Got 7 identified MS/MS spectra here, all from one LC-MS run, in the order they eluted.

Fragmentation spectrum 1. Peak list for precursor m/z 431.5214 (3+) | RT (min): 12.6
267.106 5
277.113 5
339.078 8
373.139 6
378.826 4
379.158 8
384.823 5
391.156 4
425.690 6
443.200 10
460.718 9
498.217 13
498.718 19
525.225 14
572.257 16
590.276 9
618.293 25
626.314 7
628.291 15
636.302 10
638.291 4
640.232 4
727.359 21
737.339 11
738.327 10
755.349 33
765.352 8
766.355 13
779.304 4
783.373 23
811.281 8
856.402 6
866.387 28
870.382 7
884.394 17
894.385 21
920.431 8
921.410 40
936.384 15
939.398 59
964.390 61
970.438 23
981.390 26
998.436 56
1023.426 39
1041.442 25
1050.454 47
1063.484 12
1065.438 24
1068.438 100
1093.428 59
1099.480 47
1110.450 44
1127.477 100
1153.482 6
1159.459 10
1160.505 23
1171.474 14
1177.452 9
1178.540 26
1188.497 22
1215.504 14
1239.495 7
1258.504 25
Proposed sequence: NEEHFRGQEF - confident, 99%
Annotated peaks:
m/z 277.11: y2-H2O
m/z 373.14: b3
m/z 460.72: y7(2+)
m/z 618.29: y5-H2O
m/z 636.30: y5
m/z 640.23: b5-NH3
m/z 765.35: y6-H2O
m/z 766.36: y6-NH3
m/z 783.37: y6
m/z 870.38: b7
m/z 920.43: y7
m/z 970.44: a8
m/z 998.44: b8
m/z 1099.48: a9
m/z 1110.45: b9-NH3
m/z 1127.48: b9
m/z 1160.51: y9-H2O

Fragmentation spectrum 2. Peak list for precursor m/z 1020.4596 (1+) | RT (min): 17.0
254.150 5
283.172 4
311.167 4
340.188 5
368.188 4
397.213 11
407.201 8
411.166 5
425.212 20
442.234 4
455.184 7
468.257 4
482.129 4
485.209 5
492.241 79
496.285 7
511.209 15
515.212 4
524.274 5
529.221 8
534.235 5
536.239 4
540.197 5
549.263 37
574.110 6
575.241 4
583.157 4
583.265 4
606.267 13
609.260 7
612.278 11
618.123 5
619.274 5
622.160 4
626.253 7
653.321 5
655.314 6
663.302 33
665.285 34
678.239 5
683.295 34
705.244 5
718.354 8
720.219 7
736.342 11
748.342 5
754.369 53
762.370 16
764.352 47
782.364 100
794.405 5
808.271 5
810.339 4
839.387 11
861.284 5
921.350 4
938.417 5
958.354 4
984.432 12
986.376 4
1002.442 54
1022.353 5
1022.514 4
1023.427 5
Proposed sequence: EEVGGGPGVGY - confident, 99%
Annotated peaks:
m/z 254.15: PGV internal
m/z 311.17: GPGV internal
m/z 492.24: y5
m/z 511.21: b6-H2O
m/z 529.22: b6
m/z 549.26: y6
m/z 663.30: y8
m/z 665.29: b8-H2O
m/z 683.30: b8
m/z 754.37: a9
m/z 762.37: y9
m/z 764.35: b9-H2O
m/z 782.36: b9
m/z 839.39: b10
m/z 1002.44: precursor-H2O

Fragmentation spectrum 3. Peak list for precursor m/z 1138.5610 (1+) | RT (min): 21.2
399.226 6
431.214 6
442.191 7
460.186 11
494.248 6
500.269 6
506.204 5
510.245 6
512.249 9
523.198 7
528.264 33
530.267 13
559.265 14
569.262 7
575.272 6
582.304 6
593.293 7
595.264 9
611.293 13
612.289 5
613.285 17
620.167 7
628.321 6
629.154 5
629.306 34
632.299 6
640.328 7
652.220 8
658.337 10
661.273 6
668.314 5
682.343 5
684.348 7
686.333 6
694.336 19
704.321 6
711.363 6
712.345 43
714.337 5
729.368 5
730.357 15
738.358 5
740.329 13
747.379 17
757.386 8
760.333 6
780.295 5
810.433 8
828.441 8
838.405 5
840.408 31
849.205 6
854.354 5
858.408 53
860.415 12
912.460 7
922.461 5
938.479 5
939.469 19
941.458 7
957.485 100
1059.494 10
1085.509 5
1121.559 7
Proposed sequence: AEVVETTQVY - confident, 99%
Annotated peaks:
m/z 399.23: b4
m/z 431.21: VETT internal
m/z 500.27: a5
m/z 510.25: y4
m/z 528.26: b5
m/z 593.29: y5-H2O
m/z 611.29: y5
m/z 612.29: y5+i
m/z 629.31: b6
m/z 712.35: b7-H2O
m/z 730.36: b7
m/z 740.33: y6
m/z 840.41: b8-H2O
m/z 858.41: b8
m/z 938.48: y8
m/z 939.47: b9-H2O
m/z 957.49: b9
m/z 1121.56: precursor-NH3

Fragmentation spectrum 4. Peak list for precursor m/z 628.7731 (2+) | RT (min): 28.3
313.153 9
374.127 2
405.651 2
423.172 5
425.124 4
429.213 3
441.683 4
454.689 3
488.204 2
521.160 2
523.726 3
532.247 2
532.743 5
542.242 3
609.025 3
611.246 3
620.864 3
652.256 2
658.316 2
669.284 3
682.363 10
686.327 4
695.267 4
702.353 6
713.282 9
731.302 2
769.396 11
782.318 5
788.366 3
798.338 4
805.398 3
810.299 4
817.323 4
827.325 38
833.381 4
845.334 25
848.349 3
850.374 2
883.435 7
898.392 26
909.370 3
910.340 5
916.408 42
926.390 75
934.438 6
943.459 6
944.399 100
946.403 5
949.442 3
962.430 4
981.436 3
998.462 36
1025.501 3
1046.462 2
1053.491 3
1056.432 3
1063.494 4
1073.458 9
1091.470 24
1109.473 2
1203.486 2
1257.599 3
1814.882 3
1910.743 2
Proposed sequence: EEDNSRNVFF - confident, 99%
Annotated peaks:
m/z 313.15: y2
m/z 423.17: b7(2+)
m/z 682.36: y5
m/z 713.28: b6-H2O
m/z 769.40: y6
m/z 827.33: b7-H2O
m/z 845.33: b7
m/z 883.44: y7
m/z 916.41: a8
m/z 926.39: b8-H2O
m/z 944.40: b8
m/z 981.44: y8-NH3
m/z 998.46: y8
m/z 1073.46: b9-H2O
m/z 1091.47: b9

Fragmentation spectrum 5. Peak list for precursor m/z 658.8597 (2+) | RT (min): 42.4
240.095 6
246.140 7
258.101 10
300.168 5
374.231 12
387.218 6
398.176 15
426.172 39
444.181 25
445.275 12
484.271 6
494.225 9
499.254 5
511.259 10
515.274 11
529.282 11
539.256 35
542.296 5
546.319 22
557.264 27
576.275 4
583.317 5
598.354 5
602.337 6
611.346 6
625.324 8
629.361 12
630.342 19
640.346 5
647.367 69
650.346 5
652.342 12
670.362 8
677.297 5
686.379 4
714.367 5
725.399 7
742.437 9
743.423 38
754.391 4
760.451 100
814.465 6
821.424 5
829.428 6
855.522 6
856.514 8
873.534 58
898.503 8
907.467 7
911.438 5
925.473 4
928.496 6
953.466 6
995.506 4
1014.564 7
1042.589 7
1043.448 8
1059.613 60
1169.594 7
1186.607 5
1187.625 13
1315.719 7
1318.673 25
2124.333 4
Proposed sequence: EQWLLTTAKNL - confident, 99%
Annotated peaks:
m/z 240.10: b2-H2O
m/z 246.14: y2
m/z 258.10: b2
m/z 300.17: WL internal
m/z 374.23: y3
m/z 387.22: LTTA internal
m/z 426.17: b3-H2O
m/z 444.18: b3
m/z 445.28: y4
m/z 529.28: y5-NH3
m/z 539.26: b4-H2O
m/z 546.32: y5
m/z 557.26: b4
m/z 629.36: y6-H2O
m/z 630.34: y6-NH3
m/z 647.37: y6
m/z 650.35: precursor-NH3(2+)
m/z 652.34: b5-H2O
m/z 670.36: b5
m/z 742.44: y7-H2O
m/z 743.42: y7-NH3
m/z 754.39: b6-NH3
m/z 760.45: y7
m/z 855.52: y8-H2O
m/z 856.51: y8-NH3
m/z 873.53: y8
m/z 925.47: b8-H2O
m/z 1042.59: y9-NH3
m/z 1059.61: y9

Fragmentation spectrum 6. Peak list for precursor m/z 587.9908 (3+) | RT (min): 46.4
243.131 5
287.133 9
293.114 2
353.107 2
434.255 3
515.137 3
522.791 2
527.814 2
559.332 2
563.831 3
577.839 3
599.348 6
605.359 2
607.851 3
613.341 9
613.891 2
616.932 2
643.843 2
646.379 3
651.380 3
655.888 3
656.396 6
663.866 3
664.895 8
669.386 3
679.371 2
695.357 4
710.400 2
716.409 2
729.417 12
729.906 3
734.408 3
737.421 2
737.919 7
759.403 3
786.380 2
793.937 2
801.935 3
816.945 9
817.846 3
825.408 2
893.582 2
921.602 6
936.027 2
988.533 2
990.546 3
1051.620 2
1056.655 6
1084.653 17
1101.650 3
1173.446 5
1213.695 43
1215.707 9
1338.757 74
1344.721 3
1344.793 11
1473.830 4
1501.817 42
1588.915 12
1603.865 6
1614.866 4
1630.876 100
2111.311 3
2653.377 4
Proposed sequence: [Acetyl]-MLMPKKNRIAIYEL - confident, 99%
Annotated peaks:
m/z 243.13: y2-H2O
m/z 287.13: b2
m/z 293.11: YE internal
m/z 577.84: b9(2+)
m/z 613.34: b10(2+)
m/z 729.42: y12-H2O(2+)
m/z 729.91: y12-NH3(2+)
m/z 1101.65: y9-H2O
m/z 1338.76: b11
m/z 1344.79: y11
m/z 1473.83: a12
m/z 1501.82: b12
m/z 1588.92: y13
m/z 1630.88: b13

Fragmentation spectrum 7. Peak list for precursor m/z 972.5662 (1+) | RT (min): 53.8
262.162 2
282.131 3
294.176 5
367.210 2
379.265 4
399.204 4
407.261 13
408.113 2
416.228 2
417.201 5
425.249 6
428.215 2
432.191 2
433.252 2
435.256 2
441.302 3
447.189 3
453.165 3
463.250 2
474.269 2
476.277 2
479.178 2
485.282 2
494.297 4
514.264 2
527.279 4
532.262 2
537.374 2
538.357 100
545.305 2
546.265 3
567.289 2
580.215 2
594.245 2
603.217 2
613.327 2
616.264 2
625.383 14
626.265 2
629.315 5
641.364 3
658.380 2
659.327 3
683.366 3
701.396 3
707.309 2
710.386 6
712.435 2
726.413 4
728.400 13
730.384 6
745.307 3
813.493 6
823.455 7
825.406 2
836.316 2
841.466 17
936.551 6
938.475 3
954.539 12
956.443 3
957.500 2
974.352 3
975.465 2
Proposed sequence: LFSSPPVIL - fairly confident, 95%
Annotated peaks:
m/z 294.18: PPV internal
m/z 407.26: PPVI internal
m/z 417.20: b4-H2O
m/z 441.30: y4
m/z 514.26: b5-H2O
m/z 532.26: b5
m/z 538.36: y5
m/z 625.38: y6
m/z 629.32: b6
m/z 710.39: b7-H2O
m/z 712.44: y7
m/z 728.40: b7
m/z 823.46: b8-H2O
m/z 841.47: b8
m/z 954.54: precursor-H2O

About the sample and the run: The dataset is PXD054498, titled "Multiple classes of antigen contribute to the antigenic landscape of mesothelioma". The material is from Homo sapiens. Pleural effusion cells lysed; HLA class I complexes immunoprecipitated with W6/32 on Protein A resin, eluted with 10% acetic acid, filtered through a 5 kDa cutoff; Evosep One Whisper 20 SPD, timsTOF Pro 2 DDA with iRT peptides. Sample details: material: pleural effusion cells; clinical group: epithelioid malignant pleural mesothelioma; extract: HLA class I peptides (W6/32 immunoprecipitation). Digestion enzyme: none used. Mass spectrometer used: Bruker Daltonics timsTOF series.